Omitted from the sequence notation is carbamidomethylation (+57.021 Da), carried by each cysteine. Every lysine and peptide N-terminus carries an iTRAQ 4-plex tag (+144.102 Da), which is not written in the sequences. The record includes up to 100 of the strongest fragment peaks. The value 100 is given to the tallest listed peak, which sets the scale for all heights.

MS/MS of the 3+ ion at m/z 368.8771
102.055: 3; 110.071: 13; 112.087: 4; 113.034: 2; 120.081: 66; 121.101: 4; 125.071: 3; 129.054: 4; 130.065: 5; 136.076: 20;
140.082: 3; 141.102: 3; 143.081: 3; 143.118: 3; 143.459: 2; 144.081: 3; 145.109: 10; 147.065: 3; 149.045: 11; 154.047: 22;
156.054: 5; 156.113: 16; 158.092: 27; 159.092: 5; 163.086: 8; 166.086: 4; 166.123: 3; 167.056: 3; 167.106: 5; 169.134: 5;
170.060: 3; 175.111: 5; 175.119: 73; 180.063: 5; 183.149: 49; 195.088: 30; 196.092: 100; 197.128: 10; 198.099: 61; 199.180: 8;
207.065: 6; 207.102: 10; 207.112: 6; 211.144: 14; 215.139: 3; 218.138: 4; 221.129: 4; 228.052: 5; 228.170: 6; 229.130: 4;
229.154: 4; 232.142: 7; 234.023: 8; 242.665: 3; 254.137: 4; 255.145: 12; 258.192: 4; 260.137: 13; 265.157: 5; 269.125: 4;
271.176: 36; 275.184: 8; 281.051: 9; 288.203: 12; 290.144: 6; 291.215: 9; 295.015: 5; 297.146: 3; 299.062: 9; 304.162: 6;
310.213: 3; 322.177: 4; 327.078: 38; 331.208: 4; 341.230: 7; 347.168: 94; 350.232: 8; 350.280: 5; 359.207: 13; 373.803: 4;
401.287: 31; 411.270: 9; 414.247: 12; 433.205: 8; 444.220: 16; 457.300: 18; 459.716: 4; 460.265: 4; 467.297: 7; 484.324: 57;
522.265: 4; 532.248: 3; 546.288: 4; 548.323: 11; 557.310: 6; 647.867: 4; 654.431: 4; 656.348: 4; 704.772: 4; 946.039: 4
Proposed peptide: SDPIM(+15.99)LLR
Estimated probability: 0.99
PTMs: oxidation on M5
Monoisotopic mass: 1103.6131 Da
Error: -3.2 ppm
Matched intensity: 31%
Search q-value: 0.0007
Protein: Pyruvate dehydrogenase E1 component subunit alpha, testis-specific form, mitochondrial (Pdha2, P35487)
Taxon: Mus musculus
Neutral mass: 1103.609 Da
Peaks accounted for:
- y1, 175.119
- y2, 288.203
- y3, 401.287
- y4, 548.323
- y5 2+, 331.208
- b1, 232.142
- b2, 347.168
- b3, 444.220
- b4, 557.310
- y1-NH3, 158.092
- y2-NH3, 271.176
- y4-CH4SO, 484.324
- Imm-R-NH3, 112.087
- whole tag, 145.109

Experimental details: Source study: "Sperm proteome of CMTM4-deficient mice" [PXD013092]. Material from Mus musculus was analysed. Sample details: material: sperm; itraq mix: Cmtm4 knockout and wild type. Digestion was done with trypsin. MS used: Q Exactive.